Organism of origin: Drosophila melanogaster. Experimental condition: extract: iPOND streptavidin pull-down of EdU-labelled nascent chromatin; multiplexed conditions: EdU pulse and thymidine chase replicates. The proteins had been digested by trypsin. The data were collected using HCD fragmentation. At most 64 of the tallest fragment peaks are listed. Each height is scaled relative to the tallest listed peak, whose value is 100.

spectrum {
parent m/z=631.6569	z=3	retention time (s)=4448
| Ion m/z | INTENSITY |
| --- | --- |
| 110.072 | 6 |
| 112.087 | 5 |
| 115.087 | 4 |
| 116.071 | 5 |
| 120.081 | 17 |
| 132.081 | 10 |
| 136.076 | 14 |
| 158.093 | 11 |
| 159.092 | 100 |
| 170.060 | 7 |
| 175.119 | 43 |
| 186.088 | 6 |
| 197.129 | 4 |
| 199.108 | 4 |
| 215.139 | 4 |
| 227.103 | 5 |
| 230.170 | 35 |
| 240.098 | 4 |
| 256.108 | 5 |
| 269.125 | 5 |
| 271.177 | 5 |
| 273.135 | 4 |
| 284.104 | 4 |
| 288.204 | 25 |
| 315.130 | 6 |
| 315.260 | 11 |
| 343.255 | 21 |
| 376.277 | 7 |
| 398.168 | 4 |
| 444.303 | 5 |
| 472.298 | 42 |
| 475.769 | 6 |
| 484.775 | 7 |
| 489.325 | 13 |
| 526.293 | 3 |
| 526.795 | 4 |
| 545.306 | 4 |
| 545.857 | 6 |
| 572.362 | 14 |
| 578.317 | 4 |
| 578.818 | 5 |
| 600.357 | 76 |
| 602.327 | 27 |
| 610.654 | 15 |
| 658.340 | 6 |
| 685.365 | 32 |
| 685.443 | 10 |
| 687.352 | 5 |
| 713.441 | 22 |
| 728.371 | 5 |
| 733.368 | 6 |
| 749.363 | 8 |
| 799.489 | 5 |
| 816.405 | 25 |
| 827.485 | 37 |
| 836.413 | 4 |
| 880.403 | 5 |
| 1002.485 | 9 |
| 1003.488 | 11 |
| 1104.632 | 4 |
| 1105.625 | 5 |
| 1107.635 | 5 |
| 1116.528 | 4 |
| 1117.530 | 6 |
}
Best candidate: [TMT6plex]-IEQINWM[Oxidation]MGQEIR (50%); [TMT6plex]-IEQINWMM[Oxidation]GQEIR (50%)
The doubt is over which residue is modified.
From protein: Glyoxylate reductase/hydroxypyruvate reductase (CCG31673, Q9VII9)
Residues: 140-152
Species: Drosophila melanogaster
Annotation (top candidate): 159.09 = imm(W), 600.36 = b3, 175.12 = y1, 472.30 = b2, 827.49 = b5, 230.17 = cleaved tag, 602.33 = y5, 288.20 = y2, 816.41 = y7-CH4SO, 713.44 = b4, 343.26 = b1, 572.36 = a3, 315.26 = a1, 158.09 = y1-NH3, 1003.49 = y8-CH4SO M+1, 685.44 = a4, 1002.49 = y8-CH4SO, 733.37 = y6, 315.13 = int GQE, 186.09 = int GQ, 799.49 = a5, 444.30 = a2, 880.40 = y7, 112.09 = imm(R-NH3), 271.18 = y2-NH3, 1116.53 = y9-CH4SO, 545.31 = y4